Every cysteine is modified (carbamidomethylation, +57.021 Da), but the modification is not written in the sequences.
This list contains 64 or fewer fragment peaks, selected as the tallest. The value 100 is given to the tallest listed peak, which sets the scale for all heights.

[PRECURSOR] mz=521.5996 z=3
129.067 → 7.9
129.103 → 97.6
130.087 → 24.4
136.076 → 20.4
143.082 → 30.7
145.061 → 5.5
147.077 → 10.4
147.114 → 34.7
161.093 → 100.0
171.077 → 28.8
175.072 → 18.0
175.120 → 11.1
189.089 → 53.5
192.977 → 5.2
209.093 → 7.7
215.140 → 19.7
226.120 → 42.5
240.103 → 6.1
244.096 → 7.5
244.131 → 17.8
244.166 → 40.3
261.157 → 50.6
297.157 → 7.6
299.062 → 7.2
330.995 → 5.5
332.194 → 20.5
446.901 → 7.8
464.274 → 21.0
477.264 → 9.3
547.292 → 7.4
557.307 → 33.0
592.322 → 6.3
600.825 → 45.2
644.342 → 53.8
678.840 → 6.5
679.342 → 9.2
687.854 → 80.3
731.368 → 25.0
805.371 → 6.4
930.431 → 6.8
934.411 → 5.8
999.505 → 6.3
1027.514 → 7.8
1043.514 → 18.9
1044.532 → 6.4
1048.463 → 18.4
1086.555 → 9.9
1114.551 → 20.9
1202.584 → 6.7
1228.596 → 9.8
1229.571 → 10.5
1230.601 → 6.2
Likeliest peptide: TSSSSADRPQTLANK
Conf.: secure
Monoisotopic mass: 1561.7696 Da | Precursor error: +4.7 ppm | Bonds covered: 9 of 14 | Order not shown by the fragments: A6-D7, R8-L12
Fragment assignments: {"y1": 147.11, "y2": 261.16, "y3": 332.19, "y8 2+": 464.27, "y10 2+": 557.31, "y11 2+": 600.83, "y12 2+": 644.34, "y13 2+": 687.85, "y14 2+": 731.37, "b2": 189.09, "y1-H2O": 129.10, "y1-NH3": 130.09, "y2-NH3": 244.13, "y13-H2O 2+": 678.84, "y13-NH3 2+": 679.34, "b2-H2O": 171.08, "a2": 161.09, "int(SS-CO)": 147.08, "int(SS)": 175.07, "int(TL)": 215.14, "int(PQ)": 226.12}

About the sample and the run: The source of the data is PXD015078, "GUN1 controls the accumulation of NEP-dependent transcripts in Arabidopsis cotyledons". The sample material stems from Arabidopsis thaliana. Experimental condition: strain: Col-0; genotype: wild type; material: seedlings (cotyledons); treatment: none (no lincomycin); time: 6 days after sowing; extract: soluble protein fraction. Proteins were subjected to digestion with trypsin. Acquired on Q Exactive.